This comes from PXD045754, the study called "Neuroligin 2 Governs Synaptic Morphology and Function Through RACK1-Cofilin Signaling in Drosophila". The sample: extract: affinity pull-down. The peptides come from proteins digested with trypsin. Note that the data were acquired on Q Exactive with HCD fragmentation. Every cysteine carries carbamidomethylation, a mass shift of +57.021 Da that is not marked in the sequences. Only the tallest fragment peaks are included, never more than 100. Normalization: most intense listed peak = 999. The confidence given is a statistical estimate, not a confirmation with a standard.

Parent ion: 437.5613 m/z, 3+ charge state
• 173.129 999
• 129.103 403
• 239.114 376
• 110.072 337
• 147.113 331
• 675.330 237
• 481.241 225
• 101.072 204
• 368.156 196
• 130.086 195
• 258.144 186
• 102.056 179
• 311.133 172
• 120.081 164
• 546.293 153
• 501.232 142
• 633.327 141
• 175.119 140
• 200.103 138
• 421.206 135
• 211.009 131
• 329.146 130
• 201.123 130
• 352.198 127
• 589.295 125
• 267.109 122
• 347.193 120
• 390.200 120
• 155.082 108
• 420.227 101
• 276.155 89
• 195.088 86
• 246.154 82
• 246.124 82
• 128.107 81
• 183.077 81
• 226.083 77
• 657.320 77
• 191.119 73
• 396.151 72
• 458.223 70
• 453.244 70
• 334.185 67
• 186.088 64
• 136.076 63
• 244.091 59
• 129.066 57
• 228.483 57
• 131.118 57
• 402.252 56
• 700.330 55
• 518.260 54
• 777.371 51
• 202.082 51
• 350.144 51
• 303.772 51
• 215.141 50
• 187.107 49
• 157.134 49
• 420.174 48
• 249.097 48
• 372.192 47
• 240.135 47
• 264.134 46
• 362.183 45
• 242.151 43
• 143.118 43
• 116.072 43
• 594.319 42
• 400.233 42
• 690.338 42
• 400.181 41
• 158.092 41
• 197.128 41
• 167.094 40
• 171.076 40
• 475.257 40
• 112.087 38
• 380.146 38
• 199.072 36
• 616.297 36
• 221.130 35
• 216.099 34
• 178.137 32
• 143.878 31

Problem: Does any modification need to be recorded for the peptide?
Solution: Nope.

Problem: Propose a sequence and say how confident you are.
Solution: {"ITHEIQAQNEK": 0.99}

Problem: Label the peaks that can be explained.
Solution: imm. Q = 101.07 | imm. E = 102.06 | imm. H = 110.07 | y1-18 = 129.10 | y1-17 = 130.09 | y1 = 147.11 | b2-18 = 197.13 | b2 = 215.14 | y2-18 = 258.14 | y2 = 276.16 | b3-18 = 334.19 | internal THE-18 = 350.14 | b3 = 352.20 | internal THE = 368.16 | y3-18 = 372.19 | y3 = 390.20 | a4 = 453.24 | b4 = 481.24 | y4-17 = 501.23 | y4 = 518.26 | y5 = 589.30 | b5 = 594.32 | y6-17 = 700.33

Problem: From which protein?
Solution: Tat-binding protein-1 (Rpt5, Q9XZC3), residues 55 to 65.